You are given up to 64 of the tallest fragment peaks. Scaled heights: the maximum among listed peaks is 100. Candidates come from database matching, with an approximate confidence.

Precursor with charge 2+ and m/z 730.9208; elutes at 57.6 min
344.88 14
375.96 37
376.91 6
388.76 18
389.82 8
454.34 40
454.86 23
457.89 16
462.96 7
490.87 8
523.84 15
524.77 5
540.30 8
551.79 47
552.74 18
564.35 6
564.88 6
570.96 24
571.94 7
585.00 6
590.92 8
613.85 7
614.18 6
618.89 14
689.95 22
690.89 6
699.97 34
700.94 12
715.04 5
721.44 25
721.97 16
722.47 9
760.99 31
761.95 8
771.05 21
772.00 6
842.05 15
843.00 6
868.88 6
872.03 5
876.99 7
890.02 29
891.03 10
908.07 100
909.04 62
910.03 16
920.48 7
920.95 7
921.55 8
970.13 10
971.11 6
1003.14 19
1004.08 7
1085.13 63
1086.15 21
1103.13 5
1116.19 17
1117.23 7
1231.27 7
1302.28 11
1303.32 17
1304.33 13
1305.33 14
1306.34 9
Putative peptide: [TMT6plex]-DLLQ[Deamidated]AAQDK[TMT6plex] [99%]
Molecular formula: C58[13C]8H111N13[15N]2O21; Calculated mass: 1459.8288 Da; Error: -1.2 ppm; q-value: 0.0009; Protein: Laminin subunit beta-2 (LAMB2, P55268); Protein positions: 1740-1748; Precursor neutral mass: 1459.827 Da
Fragment ions: 1085.13 b(8), 375.96 y(1), 699.97 b(4), 760.99 y(5), 890.02 y(6), 721.44 prec-H2O²⁺, 570.96 b(3), 689.95 y(4), 1086.15 b(8)+i, 771.05 b(5), 1003.14 y(7), 1116.19 y(8), 457.89 b(2), 842.05 b(6), 618.89 y(3), 344.88 b(1), 700.94 b(4)+i, 891.03 y(6)+i, 970.13 b(7), 761.95 y(5)+i, 490.87 y(2), 1117.23 y(8)+i, 571.94 b(3)+i, 1004.08 y(7)+i, 772.00 b(5)+i, 843.00 b(6)+i, 690.89 y(4)+i, 376.91 y(1)+i, 971.11 b(7)+i, 872.03 y(6)-H2O

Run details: Species of origin: Homo sapiens. Sample conditions: material: lens capsule; fraction: 21% acetonitrile elution step. Digested with trypsin. Run on Orbitrap Fusion, fragmented with CID. Expect fragment mass errors of up to 0.5 m/z.